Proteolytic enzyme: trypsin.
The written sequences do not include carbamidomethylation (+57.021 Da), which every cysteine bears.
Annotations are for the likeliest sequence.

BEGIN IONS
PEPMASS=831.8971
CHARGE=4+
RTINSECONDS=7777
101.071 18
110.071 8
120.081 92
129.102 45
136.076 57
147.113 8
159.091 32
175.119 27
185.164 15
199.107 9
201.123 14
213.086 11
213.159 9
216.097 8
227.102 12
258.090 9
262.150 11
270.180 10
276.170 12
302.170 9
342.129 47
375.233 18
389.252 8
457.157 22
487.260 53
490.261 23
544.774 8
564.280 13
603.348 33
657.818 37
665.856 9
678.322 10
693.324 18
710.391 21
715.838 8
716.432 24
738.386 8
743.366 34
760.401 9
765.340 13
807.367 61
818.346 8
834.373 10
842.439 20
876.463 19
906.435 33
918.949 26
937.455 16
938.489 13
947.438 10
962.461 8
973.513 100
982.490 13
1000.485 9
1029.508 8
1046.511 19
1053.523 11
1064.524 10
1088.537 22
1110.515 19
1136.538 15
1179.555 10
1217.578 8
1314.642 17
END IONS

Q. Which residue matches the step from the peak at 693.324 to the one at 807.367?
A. The step is 114.043; asparagine (N) has residue mass 114.043 and matches it.

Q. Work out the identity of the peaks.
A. y1 +R (175.119) | y4 +EM(ox)I (564.280) | y5 +E (693.324) | y6 +N (807.367) | y7 +V (906.435) | y9 +GF (1110.515) | b2 +FK (276.170) | b3 +L (389.252) | b5 +WY (738.386) | b8 +TVD (1053.523) | b15++ (918.949) | b16++ +Y (1000.485) | b19++ +SQG (1136.538) | y6-CH4SO (743.366) | y7-CH4SO (842.439) | immonium Q (101.071) | immonium F (120.081) | immonium Y (136.076) | immonium W (159.091)

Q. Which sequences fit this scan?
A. FKLWYTVDKAPDAWDYSQGFVNEEM(ox)IR (confidence 0.99)